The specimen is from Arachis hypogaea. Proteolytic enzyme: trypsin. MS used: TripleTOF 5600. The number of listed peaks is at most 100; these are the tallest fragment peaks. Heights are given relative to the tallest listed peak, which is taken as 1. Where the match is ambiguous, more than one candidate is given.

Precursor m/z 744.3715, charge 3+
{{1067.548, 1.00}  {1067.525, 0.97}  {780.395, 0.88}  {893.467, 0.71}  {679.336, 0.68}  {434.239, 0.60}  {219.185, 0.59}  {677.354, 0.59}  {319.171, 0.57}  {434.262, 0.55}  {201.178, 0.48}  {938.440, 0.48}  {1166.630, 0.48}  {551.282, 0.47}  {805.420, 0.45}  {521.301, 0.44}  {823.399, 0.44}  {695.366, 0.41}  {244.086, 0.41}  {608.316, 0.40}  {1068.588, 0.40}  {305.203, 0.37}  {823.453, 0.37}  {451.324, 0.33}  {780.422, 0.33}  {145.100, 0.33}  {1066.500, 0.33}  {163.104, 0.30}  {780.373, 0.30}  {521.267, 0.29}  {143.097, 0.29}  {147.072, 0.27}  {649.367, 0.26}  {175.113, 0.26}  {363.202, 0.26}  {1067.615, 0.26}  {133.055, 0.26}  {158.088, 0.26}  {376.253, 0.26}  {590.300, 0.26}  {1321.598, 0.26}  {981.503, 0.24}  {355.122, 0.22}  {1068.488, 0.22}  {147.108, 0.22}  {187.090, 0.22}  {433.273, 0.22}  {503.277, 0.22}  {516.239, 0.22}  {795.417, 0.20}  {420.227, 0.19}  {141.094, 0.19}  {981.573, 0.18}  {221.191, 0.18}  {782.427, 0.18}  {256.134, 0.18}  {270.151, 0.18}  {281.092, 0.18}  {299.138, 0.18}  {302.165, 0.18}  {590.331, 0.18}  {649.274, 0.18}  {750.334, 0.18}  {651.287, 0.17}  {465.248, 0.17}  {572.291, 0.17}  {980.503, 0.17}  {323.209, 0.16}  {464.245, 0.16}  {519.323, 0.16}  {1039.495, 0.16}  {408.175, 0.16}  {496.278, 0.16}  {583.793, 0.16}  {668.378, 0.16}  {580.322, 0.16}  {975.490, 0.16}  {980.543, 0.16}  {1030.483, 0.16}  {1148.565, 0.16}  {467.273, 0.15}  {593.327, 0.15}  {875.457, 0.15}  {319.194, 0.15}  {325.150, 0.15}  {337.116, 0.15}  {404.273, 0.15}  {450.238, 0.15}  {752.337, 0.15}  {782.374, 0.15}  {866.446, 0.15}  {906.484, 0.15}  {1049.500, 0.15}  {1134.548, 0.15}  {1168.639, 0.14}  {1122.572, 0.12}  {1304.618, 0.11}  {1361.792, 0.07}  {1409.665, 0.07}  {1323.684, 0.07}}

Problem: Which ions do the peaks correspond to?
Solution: 363.202 [y3] | 434.262 [b1] | 464.245 [y4] | 503.277 [b2-H2O] | 551.282 [y5] | 580.322 [a3] | 583.793 [y11²⁺] | 590.300 [b3-H2O] | 608.316 [b3] | 677.354 [b4-H2O] | 679.336 [y6] | 780.395 [y7] | 795.417 [a5] | 823.399 [b5] | 875.457 [y8-H2O] | 893.467 [y8] | 980.503 [y9] | 1067.525 [y10] | 1321.598 [b10-NH3]

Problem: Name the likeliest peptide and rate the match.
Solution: (itraq8)-ESSSQNQVSSLTQSTSTR
Probability: 99%